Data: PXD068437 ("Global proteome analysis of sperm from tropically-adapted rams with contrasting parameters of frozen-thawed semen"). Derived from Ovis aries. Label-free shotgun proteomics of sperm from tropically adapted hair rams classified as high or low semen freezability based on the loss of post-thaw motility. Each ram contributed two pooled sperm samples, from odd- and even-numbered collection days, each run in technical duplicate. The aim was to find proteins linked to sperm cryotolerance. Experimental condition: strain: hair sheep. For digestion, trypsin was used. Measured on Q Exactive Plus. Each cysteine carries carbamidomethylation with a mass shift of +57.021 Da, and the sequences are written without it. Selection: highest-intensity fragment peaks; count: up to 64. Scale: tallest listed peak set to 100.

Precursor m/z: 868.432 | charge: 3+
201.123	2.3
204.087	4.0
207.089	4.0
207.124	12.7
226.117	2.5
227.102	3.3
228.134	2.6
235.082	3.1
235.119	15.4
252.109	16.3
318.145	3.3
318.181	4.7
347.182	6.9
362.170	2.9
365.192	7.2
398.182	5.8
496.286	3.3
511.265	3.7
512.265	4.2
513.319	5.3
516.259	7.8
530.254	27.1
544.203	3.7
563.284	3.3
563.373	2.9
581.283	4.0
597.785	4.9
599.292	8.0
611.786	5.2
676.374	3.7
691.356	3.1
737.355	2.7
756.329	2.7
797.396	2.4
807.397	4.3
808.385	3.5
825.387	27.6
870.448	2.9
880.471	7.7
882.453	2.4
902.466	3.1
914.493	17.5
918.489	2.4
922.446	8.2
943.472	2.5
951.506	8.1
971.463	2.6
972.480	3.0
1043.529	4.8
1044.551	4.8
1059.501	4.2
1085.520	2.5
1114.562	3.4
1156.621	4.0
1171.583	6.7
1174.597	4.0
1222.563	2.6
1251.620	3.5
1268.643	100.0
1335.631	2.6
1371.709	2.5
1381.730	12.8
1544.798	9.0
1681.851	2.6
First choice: HNLFSPEPHYIPGYAGFYPQLR
Probability: 99%
Modified residues: none; Chemical formula: C125H171N31O31; Calculated monoisotopic mass: 2602.2757 Da; Matched intensity: 76%; Bond coverage: 15 of 21; Organism: Ovis aries; Order not shown by the fragments: H1-N2, P6-E7, G16-F17, P19-R22
Annotation: {"y4": 513.319, "y5": 676.374, "y7": 880.471, "y8": 951.506, "y9": 1114.562, "y10": 1171.583, "y11": 1268.643, "y12": 1381.730, "y12++": 691.356, "y13": 1544.798, "y14": 1681.851, "b2": 252.109, "b3": 365.192, "b4": 512.265, "b5": 599.292, "b7": 825.387, "b8": 922.446, "b9": 1059.501, "b9++": 530.254, "b10": 1222.563, "b10++": 611.786, "b11": 1335.631, "y4-NH3": 496.286, "y11-NH3": 1251.620, "b2-NH3": 235.082, "b3-H2O": 347.182, "b5-H2O": 581.283, "b19-H2O++": 1085.520, "a7": 797.396, "PH-CO internal": 207.124, "PQ internal": 226.117, "PE internal": 227.102, "NL internal": 228.134, "PH internal": 235.119, "PGY internal": 318.145, "PHY internal": 398.182, "PHYI internal": 511.265}